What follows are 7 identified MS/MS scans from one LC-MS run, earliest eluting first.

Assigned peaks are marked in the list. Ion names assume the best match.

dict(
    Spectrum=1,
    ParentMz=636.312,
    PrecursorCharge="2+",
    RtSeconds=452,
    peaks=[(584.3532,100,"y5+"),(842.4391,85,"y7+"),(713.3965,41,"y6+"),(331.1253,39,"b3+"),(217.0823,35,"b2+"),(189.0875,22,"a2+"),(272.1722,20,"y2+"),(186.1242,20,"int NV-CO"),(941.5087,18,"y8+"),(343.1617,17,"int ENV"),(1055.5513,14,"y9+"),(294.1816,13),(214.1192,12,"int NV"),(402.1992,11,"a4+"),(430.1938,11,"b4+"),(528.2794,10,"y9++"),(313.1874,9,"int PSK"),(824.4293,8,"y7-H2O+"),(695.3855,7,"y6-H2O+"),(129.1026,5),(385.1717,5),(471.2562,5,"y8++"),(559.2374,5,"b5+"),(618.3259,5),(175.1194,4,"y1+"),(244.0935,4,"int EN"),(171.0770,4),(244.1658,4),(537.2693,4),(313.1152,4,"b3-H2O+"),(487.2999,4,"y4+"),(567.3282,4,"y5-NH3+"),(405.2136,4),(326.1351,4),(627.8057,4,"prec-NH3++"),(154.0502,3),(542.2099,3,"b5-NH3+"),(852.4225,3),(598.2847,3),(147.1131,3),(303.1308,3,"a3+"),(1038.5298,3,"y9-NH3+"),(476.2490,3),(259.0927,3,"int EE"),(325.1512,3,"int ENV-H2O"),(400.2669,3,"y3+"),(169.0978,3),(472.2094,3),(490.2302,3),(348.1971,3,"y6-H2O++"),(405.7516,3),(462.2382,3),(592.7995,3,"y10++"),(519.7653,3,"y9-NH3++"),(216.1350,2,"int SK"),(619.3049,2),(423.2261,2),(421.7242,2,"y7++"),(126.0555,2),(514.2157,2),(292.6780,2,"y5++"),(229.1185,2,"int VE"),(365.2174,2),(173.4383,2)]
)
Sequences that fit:
* SENVEEPSKPR (confidence 0.90)
Molecular formula: C52H86N16O21 | Theoretical neutral mass: 1270.6153 Da | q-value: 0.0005

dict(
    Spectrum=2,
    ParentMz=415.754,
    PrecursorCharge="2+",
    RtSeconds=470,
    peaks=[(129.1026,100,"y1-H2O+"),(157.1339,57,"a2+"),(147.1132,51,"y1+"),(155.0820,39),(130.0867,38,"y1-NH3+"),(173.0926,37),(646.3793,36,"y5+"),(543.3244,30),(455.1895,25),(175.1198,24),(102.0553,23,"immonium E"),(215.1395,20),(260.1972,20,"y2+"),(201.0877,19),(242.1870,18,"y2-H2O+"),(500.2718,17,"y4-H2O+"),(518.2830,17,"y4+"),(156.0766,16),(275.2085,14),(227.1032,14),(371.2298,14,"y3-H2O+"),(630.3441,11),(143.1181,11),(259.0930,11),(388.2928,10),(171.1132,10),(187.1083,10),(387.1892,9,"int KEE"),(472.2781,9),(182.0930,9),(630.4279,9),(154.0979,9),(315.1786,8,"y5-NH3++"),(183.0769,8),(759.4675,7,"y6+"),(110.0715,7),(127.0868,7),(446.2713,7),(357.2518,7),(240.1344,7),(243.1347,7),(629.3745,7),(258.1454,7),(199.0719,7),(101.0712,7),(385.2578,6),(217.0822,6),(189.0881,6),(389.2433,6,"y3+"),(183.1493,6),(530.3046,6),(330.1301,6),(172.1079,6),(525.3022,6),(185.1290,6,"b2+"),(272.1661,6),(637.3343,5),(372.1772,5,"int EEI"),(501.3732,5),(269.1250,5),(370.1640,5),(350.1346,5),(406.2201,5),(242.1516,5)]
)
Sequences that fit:
* AIKEEIK (confidence 0.90)
Molecular formula: C37H67N9O12 | Theoretical neutral mass: 829.4909 Da

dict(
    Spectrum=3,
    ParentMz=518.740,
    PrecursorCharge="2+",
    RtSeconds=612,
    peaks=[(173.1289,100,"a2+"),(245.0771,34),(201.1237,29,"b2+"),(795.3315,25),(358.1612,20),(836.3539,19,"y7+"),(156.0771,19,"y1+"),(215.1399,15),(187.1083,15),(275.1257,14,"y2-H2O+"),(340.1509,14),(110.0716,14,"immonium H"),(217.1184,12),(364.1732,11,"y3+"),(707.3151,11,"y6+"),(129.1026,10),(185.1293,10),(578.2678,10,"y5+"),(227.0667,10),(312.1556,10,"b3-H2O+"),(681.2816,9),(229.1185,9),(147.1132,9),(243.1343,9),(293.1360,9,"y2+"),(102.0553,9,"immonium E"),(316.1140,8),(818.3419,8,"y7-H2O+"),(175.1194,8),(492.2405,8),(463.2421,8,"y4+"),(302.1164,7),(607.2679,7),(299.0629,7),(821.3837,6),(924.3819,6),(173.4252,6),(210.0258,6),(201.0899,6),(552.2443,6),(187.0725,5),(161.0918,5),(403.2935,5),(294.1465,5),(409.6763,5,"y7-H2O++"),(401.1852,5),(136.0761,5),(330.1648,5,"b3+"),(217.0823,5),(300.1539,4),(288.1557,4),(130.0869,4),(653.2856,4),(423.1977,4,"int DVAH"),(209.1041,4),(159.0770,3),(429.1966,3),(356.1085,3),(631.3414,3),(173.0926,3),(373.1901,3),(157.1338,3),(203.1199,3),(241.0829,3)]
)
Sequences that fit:
* SLEEDVAHH (confidence 0.99)
Molecular formula: C43H65N13O17 | Theoretical neutral mass: 1035.4621 Da | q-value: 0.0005

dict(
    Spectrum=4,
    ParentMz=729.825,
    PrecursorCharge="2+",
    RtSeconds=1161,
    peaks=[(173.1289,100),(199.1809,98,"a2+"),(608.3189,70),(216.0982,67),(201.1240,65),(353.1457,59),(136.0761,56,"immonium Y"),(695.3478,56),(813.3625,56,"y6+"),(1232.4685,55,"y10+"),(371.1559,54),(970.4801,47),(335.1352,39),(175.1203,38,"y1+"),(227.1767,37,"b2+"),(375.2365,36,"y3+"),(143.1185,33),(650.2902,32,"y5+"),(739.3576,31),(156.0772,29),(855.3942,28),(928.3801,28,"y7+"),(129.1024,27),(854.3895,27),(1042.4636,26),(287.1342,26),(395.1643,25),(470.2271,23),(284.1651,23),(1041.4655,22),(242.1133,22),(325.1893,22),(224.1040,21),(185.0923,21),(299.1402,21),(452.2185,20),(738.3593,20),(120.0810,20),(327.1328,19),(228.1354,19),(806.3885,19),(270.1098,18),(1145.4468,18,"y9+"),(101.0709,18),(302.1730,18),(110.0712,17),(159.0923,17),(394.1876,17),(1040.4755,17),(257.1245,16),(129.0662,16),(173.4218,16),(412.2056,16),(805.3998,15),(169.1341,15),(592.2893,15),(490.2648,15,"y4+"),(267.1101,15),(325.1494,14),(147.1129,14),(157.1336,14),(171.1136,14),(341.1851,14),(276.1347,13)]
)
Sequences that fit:
* ILSGC[Carbamidomethyl]DYC[Carbamidomethyl]DSIR (confidence 0.99)
Molecular formula: C59H95N17O22S2 | Theoretical neutral mass: 1457.6279 Da | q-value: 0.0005

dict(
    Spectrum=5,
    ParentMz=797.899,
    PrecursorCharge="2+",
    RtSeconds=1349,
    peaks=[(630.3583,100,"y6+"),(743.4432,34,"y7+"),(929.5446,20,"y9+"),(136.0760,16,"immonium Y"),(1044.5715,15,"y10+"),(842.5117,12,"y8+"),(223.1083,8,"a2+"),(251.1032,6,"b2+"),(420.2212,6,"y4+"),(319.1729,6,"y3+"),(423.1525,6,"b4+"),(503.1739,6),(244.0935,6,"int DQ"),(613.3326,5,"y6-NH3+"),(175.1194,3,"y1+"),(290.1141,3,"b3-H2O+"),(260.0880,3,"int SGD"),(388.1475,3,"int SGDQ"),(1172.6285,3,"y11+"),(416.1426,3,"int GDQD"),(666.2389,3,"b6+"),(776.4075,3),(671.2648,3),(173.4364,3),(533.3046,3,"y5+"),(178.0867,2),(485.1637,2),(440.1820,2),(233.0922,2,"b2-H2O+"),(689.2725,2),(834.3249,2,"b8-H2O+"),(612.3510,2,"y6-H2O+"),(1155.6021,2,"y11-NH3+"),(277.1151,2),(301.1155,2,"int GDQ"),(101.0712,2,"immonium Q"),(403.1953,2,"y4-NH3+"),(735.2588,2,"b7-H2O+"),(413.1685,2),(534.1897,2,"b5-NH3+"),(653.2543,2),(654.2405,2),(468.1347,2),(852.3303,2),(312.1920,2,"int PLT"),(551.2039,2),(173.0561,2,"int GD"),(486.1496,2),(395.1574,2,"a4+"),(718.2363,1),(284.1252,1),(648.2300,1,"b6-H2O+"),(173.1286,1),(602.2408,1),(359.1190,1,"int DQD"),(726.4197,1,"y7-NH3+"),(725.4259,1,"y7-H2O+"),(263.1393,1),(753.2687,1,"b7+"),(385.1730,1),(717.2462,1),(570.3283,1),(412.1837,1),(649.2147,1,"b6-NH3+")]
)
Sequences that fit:
* YSGDQDSVIPLTGSR (confidence 0.90)
Molecular formula: C67H107N19O26 | Theoretical neutral mass: 1593.7635 Da | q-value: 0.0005

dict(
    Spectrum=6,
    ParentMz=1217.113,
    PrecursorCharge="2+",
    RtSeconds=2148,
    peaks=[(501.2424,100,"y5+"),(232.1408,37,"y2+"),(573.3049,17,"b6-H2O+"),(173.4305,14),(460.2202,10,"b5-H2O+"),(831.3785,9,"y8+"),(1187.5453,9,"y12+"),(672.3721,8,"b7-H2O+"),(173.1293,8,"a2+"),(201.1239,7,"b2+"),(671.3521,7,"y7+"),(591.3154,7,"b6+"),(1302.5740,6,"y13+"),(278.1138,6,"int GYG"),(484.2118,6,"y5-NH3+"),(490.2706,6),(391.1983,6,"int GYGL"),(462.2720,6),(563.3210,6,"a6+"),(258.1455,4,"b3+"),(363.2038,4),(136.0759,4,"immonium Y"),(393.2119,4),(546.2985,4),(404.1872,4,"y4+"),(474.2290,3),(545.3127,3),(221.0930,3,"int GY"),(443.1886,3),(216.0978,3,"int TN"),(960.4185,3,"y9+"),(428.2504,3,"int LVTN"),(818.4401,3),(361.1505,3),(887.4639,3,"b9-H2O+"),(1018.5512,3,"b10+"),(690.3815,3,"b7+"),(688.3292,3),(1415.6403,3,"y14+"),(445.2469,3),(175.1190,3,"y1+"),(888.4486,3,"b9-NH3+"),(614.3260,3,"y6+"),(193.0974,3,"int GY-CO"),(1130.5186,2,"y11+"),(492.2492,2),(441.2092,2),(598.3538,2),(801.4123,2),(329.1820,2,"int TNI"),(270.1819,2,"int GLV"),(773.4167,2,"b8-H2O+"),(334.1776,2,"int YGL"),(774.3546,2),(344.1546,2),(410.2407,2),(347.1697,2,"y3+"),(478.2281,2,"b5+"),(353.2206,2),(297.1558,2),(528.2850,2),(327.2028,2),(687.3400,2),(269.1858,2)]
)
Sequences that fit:
* TVGYGLVTNIIN[Deamidated]GGLEC[Carbamidomethyl]GIPGDGR (confidence 0.90)
Molecular formula: C104H169N29O36S | Theoretical neutral mass: 2432.2006 Da

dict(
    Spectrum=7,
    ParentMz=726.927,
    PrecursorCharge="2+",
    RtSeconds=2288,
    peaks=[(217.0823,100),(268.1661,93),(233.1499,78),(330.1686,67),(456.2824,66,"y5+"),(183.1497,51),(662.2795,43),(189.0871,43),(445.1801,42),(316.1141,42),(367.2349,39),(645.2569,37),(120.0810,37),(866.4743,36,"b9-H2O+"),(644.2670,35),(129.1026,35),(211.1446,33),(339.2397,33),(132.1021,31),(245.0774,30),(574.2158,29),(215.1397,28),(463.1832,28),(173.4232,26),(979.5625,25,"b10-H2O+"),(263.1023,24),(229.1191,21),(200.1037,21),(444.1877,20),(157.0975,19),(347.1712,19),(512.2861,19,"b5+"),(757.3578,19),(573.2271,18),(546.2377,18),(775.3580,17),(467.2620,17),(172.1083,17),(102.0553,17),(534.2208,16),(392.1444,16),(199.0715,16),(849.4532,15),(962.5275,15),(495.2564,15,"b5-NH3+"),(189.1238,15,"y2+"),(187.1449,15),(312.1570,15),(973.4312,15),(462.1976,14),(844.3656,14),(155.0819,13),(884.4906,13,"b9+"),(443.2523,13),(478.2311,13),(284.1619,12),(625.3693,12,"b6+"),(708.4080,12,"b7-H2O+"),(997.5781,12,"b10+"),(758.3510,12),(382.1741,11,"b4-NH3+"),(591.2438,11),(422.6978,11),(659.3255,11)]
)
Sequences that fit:
* LGNNLLTGTIPLGVA (confidence 0.90)
Molecular formula: C65H113N17O20 | Theoretical neutral mass: 1451.8348 Da | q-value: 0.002

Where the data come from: Taxonomy: Arabidopsis thaliana. Anti-FLAG affinity purification of Pol V from T87 cells, anion exchange, filter-aided urea/IAA processing, trypsin digestion; C18 nanoLC 60 min gradient, Q Exactive data-dependent top 10 HCD. The sample: strain: T87 cell line; material: cultured cells; genotype: stably expressing 3xFLAG-10xHis-NRPE1 and GFP; extract: anti-FLAG affinity purified Pol V complex; medium: JPL3 medium. Peptides were generated by digestion with trypsin. How were the spectra acquired? On Q Exactive, using HCD.